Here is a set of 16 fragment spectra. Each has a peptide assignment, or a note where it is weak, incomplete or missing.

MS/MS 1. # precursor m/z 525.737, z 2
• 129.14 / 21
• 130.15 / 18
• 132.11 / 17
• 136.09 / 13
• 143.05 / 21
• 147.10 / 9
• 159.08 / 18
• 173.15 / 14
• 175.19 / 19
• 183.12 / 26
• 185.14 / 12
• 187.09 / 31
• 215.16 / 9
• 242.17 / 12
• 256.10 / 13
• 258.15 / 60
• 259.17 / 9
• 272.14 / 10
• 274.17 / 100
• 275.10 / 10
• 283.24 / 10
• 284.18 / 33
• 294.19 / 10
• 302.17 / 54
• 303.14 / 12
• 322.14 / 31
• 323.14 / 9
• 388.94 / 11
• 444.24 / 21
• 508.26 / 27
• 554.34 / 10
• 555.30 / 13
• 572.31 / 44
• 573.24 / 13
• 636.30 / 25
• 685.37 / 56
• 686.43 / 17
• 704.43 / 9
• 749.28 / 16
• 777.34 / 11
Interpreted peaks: {"W immonium": 159.08, "y1": 175.19, "a2": 274.17, "b2-H2O": 284.18, "b2": 302.17, "y2": 322.14, "y4": 508.26, "y5": 636.30, "y6": 749.28}
Likeliest peptide: DWLQADM[Oxidation]R 0.99
Modified residues: oxidation on M7; Source protein: Solute carrier family 12 member 2 (Slc12a2, P55012); Protein's organism: Mus musculus; Order not fixed by the main ion series: D1-W2, A5-D6

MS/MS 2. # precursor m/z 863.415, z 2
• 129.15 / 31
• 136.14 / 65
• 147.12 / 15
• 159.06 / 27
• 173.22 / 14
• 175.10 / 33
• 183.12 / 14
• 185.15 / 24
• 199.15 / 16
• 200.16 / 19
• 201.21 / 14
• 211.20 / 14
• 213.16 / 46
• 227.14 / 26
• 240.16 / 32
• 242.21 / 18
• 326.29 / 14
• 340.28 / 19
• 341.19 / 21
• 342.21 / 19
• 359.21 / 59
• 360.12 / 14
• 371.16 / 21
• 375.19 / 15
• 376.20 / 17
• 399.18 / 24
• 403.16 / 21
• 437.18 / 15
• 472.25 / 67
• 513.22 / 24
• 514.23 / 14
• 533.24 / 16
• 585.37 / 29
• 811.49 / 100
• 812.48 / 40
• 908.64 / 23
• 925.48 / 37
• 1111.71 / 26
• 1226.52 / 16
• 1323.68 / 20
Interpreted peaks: {"Y immonium": 136.14, "W immonium": 159.06, "y1": 175.10, "b2": 240.16, "y3-H2O": 341.19, "y3": 359.21, "y3 M+1": 360.12, "a3": 375.19, "b3": 403.16, "y4": 472.25, "y5": 585.37, "y7": 811.49, "y7 M+1": 812.48, "y8": 925.48, "y9": 1111.71, "y10": 1226.52, "y11": 1323.68}
Likeliest peptide: [Ammonia-loss]-QQYPDWNPEILPSR 0.99
Modified residues: ammonia loss on the N-terminus; Source protein: Zinc finger protein 638 (Znf638, Q61464); Protein's organism: Mus musculus; Order not fixed by the main ion series: Q1-Q2, P8-E9, P12-S13

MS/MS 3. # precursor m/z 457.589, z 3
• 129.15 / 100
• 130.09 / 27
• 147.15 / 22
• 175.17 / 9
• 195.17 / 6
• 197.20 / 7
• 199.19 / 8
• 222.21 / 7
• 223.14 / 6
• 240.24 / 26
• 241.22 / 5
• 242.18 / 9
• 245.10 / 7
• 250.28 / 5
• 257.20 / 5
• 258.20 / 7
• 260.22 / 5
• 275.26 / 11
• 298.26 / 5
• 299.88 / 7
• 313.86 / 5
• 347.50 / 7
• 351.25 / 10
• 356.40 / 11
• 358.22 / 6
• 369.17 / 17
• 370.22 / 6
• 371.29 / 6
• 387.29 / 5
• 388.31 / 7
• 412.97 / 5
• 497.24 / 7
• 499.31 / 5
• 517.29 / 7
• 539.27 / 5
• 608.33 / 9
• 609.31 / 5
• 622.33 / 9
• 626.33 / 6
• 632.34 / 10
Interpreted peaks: {"y1": 175.17, "b2": 258.20, "y5++": 313.86, "y3-H2O": 351.25, "y3": 369.17, "b3-H2O": 387.29, "y4": 497.24, "y5-H2O": 608.33, "y5": 626.33, "b5": 632.34}
Likeliest peptide: [Acetyl]-KSFNILEKGHR 0.75; alternatively K[Acetyl]SFNILEKGHR 0.25
The fragments leave the site open.

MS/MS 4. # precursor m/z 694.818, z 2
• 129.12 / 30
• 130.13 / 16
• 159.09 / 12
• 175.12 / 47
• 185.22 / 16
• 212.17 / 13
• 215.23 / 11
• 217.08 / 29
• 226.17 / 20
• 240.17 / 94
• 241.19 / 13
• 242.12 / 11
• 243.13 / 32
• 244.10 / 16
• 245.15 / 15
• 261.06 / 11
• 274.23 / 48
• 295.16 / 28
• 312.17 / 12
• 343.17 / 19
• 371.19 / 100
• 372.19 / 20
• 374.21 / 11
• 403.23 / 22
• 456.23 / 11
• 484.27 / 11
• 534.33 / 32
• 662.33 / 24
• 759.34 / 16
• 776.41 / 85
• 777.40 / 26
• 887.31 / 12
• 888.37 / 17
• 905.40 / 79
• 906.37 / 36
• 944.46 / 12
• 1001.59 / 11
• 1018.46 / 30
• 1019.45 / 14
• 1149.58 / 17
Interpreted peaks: {"y1": 175.12, "a2": 212.17, "b2": 240.17, "y2": 274.23, "a3": 343.17, "b3": 371.19, "b3 M+1": 372.19, "y3": 403.23, "a4": 456.23, "b4": 484.27, "y4": 534.33, "y5": 662.33, "y6-NH3": 759.34, "y6": 776.41, "y6 M+1": 777.40, "y7-NH3": 888.37, "y7": 905.40, "y7 M+1": 906.37, "y8-NH3": 1001.59, "y8": 1018.46, "y8 M+1": 1019.45, "y9": 1149.58}
Likeliest peptide: [Ammonia-loss]-QQMLENQMEVR 0.99
Modified residues: ammonia loss on the N-terminus; Source protein: Spectrin beta chain, non-erythrocytic 1 (Sptbn1, Q62261); Protein's organism: Mus musculus; Order not fixed by the main ion series: Q1-Q2

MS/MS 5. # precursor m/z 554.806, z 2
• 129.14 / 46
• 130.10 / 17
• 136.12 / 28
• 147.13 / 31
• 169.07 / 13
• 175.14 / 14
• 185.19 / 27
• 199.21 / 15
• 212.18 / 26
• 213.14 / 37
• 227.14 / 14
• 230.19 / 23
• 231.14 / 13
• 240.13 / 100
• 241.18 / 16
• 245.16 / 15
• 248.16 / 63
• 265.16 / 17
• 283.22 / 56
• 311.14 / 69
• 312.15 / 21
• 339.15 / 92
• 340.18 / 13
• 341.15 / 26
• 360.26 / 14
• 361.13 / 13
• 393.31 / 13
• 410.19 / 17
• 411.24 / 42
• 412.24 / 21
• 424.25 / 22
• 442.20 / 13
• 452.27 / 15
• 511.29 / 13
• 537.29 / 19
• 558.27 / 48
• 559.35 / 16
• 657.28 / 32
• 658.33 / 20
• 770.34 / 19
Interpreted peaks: {"y1-H2O": 129.14, "Y immonium": 136.12, "y1": 147.13, "a2": 212.18, "y2-H2O": 230.19, "b2": 240.13, "y2": 248.16, "a3": 311.14, "b3": 339.15, "y3": 411.24, "a4": 424.25, "b4": 452.27, "y4": 558.27, "y4 M+1": 559.35, "y5": 657.28, "y6": 770.34}
Likeliest peptide: [Ammonia-loss]-QQVLVFYTK 0.99
Modified residues: ammonia loss on the N-terminus; Source protein: FHF complex subunit HOOK interacting protein 2A (Fhip2a, Q8CDM8); Protein's organism: Mus musculus; Order not fixed by the main ion series: Q1-Q2

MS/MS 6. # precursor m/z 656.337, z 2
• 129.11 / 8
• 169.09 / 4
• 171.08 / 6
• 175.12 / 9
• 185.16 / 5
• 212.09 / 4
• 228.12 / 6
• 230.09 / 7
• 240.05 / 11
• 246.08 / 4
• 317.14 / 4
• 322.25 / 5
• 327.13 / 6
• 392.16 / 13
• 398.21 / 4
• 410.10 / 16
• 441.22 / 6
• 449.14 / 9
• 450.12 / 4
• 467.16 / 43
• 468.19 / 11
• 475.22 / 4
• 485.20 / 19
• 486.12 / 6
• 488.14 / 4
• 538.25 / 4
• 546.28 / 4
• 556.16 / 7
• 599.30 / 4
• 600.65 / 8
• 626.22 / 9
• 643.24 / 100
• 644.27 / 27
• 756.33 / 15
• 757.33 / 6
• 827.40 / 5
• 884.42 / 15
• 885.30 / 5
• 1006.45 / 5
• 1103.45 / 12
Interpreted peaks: {"y1": 175.12, "a2": 212.09, "y2-H2O": 228.12, "b2": 240.05, "y2": 246.08, "y6++": 322.25, "b3": 327.13, "b4-H2O": 410.10, "b5-H2O": 467.16, "y4": 475.22, "b5": 485.20, "b5 M+1": 486.12, "b6-H2O": 538.25, "y5": 546.28, "b6": 556.16, "y12++": 600.65, "y6-NH3": 626.22, "y6": 643.24, "y6 M+1": 644.27, "y7": 756.33, "y7 M+1": 757.33, "y8": 827.40, "y9": 884.42, "y9 M+1": 885.30}
Likeliest peptide: [Ammonia-loss]-QQSTGAIPATQAR 0.99
Modified residues: ammonia loss on the N-terminus; Source protein: Target of Myb1 membrane trafficking protein (Tom1, O88746); Protein's organism: Mus musculus; Order not fixed by the main ion series: T10-Q11

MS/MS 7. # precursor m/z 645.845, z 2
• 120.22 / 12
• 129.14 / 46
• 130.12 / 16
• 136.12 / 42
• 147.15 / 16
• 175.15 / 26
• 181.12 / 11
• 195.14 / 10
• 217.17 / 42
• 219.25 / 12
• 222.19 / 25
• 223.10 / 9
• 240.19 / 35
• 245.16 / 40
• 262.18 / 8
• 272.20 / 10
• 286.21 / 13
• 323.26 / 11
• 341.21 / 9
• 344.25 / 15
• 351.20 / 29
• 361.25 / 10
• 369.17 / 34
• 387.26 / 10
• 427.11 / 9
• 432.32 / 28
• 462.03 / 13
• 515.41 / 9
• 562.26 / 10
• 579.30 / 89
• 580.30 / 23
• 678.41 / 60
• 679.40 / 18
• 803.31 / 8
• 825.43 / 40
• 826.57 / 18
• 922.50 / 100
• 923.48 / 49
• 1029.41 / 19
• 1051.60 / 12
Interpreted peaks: {"F immonium": 120.22, "y1": 175.15, "b2-H2O": 222.19, "b2": 240.19, "a3": 341.21, "y3-NH3": 344.25, "b3-H2O": 351.20, "y3": 361.25, "b3": 369.17, "y4": 432.32, "y8++": 462.03, "y5-NH3": 562.26, "y5": 579.30, "y5 M+1": 580.30, "y6": 678.41, "y6 M+1": 679.40, "y7": 825.43, "y7 M+1": 826.57, "y8": 922.50, "y8 M+1": 923.48, "y9": 1051.60}
Likeliest peptide: [Ammonia-loss]-QKEPFVFASVR 0.99
Modified residues: ammonia loss on the N-terminus; Source protein: Neurochondrin (Ncdn, Q9Z0E0); Protein's organism: Mus musculus; Order not fixed by the main ion series: Q1-K2, S9-V10

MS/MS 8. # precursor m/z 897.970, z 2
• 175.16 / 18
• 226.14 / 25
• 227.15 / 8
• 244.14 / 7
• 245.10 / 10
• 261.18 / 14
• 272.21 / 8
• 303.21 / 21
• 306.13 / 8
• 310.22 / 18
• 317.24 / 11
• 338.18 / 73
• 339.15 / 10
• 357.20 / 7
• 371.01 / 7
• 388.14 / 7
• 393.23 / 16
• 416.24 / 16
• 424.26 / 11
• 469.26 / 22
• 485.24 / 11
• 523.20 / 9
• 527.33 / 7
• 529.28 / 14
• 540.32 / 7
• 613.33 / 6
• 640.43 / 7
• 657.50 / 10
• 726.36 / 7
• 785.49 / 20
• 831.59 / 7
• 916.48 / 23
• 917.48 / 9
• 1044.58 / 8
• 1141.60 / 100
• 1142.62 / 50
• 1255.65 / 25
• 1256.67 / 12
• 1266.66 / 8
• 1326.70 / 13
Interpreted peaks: {"y1": 175.16, "y2": 303.21, "a3": 310.22, "b3": 338.18, "y3": 416.24, "b4": 469.26, "b5-NH3": 523.20, "y4": 529.28, "b5": 540.32, "y5-NH3": 640.43, "y5": 657.50, "y6": 785.49, "y7": 916.48, "y7 M+1": 917.48, "y8": 1044.58, "y9": 1141.60, "y9 M+1": 1142.62, "y10": 1255.65, "y10 M+1": 1256.67, "b11": 1266.66, "y11": 1326.70}
Likeliest peptide: [Ammonia-loss]-QLIMANPQMQQLIQR 0.99
Modified residues: ammonia loss on the N-terminus; Order not fixed by the main ion series: Q1-I3

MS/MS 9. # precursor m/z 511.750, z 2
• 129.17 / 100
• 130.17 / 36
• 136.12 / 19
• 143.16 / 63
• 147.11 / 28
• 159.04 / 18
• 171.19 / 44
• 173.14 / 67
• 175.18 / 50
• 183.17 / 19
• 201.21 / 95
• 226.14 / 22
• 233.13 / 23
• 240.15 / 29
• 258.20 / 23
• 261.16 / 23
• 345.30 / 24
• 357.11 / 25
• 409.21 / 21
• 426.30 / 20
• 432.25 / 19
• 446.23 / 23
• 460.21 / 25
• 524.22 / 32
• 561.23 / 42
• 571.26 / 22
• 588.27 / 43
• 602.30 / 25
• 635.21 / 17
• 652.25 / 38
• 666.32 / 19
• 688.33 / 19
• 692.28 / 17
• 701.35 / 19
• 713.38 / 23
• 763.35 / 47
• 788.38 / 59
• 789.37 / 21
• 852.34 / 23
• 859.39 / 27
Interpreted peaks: {"a2": 143.16, "b2": 171.19, "y1": 175.18, "b3-H2O": 240.15, "b3": 258.20, "y3": 409.21, "y4": 524.22, "y5": 652.25, "y7": 852.34}
Likeliest peptide: VASLQDM[Oxidation]SR 0.99
Modified residues: oxidation on M7; Source protein: Nesprin-1 (Syne1, Q6ZWR6); Protein's organism: Mus musculus; Order not fixed by the main ion series: V1-A2, M7-S8

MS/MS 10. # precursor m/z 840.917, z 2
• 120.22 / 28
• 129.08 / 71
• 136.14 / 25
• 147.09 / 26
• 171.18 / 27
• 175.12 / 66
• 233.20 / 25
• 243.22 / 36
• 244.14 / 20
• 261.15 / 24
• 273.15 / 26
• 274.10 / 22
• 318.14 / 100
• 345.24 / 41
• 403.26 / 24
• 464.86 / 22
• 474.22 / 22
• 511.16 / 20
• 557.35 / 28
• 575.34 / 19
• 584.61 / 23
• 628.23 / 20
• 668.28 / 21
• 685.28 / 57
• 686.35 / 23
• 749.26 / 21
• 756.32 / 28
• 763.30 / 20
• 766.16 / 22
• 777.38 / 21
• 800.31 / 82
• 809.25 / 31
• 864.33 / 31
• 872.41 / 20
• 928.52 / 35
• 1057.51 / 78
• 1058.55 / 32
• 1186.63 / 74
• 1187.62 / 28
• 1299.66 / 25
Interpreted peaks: {"F immonium": 120.22, "b2": 171.18, "y1": 175.12, "b3": 318.14, "y3": 345.24, "a4": 403.26, "y4": 474.22, "y6": 749.26, "y12++": 756.32, "y7": 864.33}
Likeliest peptide: LGFLEEKDQM[Oxidation]EAVR 0.99
Modified residues: oxidation on M10; Source protein: A-type potassium channel modulatory protein DPP6 (Dpp6, Q9Z218); Protein's organism: Mus musculus; Order not fixed by the main ion series: L1-G2, L4-K7, Q9-M10, A12-V13

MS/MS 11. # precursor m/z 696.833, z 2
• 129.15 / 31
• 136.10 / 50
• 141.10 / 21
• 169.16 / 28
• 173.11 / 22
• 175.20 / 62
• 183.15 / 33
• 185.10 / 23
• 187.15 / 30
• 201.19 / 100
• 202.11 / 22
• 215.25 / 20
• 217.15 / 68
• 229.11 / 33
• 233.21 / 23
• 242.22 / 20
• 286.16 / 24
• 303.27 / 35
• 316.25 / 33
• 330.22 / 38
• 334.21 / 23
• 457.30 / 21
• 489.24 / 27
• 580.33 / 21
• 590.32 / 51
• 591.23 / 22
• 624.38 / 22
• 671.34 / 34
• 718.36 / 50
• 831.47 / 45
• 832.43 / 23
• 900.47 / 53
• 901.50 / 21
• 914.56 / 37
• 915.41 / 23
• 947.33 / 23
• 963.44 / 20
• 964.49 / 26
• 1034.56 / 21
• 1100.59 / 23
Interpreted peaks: {"y1": 175.20, "a2": 201.19, "b2": 229.11, "b3": 286.16, "y3": 303.27, "y4": 489.24, "y5": 590.32, "y5 M+1": 591.23, "y6": 718.36, "y7": 831.47, "y7 M+1": 832.43}
Likeliest peptide: DLGEM[Oxidation]LQTWGAR 0.99
Modified residues: oxidation on M5; Source protein: Coiled-coil domain-containing protein 22 (Ccdc22, Q9JIG7); Protein's organism: Mus musculus; Order not fixed by the main ion series: D1-L2, E4-M5, G10-A11

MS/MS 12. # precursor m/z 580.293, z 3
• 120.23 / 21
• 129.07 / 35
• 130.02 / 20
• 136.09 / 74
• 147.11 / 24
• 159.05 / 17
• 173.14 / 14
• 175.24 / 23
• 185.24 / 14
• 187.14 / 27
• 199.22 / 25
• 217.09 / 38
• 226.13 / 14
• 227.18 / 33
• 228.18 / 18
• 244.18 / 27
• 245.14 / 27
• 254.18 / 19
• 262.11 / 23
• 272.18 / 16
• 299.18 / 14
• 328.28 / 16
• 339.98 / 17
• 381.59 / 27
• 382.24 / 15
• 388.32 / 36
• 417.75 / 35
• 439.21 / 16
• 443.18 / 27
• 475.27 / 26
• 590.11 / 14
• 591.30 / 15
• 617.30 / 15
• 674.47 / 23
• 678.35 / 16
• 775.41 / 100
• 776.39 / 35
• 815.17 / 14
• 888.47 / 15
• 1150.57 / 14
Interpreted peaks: {"y1-H2O": 129.07, "y1": 147.11, "b2-H2O": 244.18, "b2": 262.11, "y7++": 388.32, "y5": 617.30, "y6": 674.47, "y7": 775.41, "y7 M+1": 776.39, "y8": 888.47, "y10": 1150.57}
Likeliest peptide: FNPETDFLTGK[Acetyl]DGKK 0.65; alternatively FNPETDFLTGKDGK[Acetyl]K 0.30
The fragments leave the site open.
Source protein: Aconitate hydratase, mitochondrial (Aco2, Q99KI0); Protein's organism: Mus musculus

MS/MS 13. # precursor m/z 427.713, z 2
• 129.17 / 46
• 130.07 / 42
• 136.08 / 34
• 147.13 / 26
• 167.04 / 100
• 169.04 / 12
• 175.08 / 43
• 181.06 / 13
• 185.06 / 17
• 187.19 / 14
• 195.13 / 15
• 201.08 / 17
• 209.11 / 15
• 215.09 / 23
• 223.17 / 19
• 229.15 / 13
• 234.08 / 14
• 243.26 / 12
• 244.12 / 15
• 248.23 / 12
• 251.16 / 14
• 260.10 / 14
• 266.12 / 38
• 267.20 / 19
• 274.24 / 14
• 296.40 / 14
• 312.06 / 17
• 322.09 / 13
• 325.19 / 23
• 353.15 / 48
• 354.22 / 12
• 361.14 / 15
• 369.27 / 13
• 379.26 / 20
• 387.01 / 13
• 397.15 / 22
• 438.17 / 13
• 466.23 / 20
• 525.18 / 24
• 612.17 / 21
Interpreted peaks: {"y1": 147.13, "a2": 215.09, "y2": 260.10, "b3-H2O": 312.06, "b4": 387.01, "y3": 397.15, "y5": 525.18, "y6": 612.17}
Likeliest peptide: [Ammonia-loss]-QMSGAHIK 0.99
Modified residues: ammonia loss on the N-terminus; Source protein: Poly(rC)-binding protein 4 (Pcbp4, P57724); Protein's organism: Mus musculus; Order not fixed by the main ion series: Q1-M2

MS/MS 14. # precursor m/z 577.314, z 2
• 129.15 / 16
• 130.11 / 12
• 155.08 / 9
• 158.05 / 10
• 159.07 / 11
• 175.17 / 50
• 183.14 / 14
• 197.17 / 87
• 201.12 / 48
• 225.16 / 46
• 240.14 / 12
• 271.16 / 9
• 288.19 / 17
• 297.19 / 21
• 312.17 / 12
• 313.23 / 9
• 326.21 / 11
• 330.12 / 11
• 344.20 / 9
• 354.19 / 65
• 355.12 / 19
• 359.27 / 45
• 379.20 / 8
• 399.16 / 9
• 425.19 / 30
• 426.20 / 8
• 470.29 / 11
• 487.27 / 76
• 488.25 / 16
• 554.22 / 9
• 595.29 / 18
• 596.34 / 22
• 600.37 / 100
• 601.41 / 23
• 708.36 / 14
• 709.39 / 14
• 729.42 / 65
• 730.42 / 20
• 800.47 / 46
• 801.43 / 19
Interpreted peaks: {"y1-NH3": 158.05, "y1": 175.17, "a2": 197.17, "b2": 225.16, "y2-NH3": 271.16, "y2": 288.19, "a3": 326.21, "b3": 354.19, "b3 M+1": 355.12, "y3": 359.27, "b4": 425.19, "b4 M+1": 426.20, "y4-NH3": 470.29, "y4": 487.27, "y4 M+1": 488.25, "b5": 554.22, "y5": 600.37, "y5 M+1": 601.41, "y6": 729.42, "y6 M+1": 730.42, "y7": 800.47, "y7 M+1": 801.43}
Likeliest peptide: [Dehydrated]-EIEAEIQALR 0.99
Modified residues: dehydration on the N-terminus; Source protein: Neurofilament medium polypeptide (Nefm, P08553); Protein's organism: Mus musculus; Order not fixed by the main ion series: E1-I2

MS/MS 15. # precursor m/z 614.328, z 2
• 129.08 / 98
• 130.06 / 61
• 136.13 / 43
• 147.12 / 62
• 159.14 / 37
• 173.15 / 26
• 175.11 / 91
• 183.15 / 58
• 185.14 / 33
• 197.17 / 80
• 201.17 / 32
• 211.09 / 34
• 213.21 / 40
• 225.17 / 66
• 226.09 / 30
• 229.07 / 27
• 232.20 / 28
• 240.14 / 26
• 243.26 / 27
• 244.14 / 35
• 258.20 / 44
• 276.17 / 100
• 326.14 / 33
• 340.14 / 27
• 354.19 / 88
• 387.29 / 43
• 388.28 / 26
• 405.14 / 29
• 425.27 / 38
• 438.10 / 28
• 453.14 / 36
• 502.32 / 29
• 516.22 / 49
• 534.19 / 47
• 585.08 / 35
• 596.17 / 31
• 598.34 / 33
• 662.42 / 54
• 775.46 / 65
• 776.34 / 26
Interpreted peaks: {"y1-H2O": 129.08, "y1": 147.12, "a2": 197.17, "b2": 225.17, "y2": 276.17, "a3": 326.14, "b3": 354.19, "y3": 405.14, "y7++": 438.10, "b4": 453.14, "y8++": 502.32, "y4": 534.19, "y5": 662.42, "y6": 775.46, "y6 M+1": 776.34}
Likeliest peptide: [Gln->pyro-Glu]-QLEVLKEEEK 0.99
Modified residues: cyclisation to pyroglutamate on the N-terminus; Source protein: Kin of IRRE-like protein 3 (Kirrel3, Q8BR86); Protein's organism: Mus musculus; Order not fixed by the main ion series: Q1-L2

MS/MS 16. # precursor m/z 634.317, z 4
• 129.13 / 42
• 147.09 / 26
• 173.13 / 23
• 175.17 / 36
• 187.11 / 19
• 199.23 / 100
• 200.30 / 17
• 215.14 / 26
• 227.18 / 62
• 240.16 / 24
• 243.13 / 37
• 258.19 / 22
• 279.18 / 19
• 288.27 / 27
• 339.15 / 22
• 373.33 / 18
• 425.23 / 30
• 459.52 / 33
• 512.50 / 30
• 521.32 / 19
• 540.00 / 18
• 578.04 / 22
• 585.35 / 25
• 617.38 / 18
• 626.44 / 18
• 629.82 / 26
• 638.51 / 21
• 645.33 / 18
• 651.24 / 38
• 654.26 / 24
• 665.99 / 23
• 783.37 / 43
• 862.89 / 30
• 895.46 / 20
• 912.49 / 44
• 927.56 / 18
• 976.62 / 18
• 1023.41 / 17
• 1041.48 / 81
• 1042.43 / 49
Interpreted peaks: none made
Likeliest peptide: no confident match

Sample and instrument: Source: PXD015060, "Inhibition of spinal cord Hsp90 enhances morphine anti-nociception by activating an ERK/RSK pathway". Source species: Mus musculus. The peptides were measured on Orbitrap Fusion Lumos. Fragment tolerance: 0.5 m/z.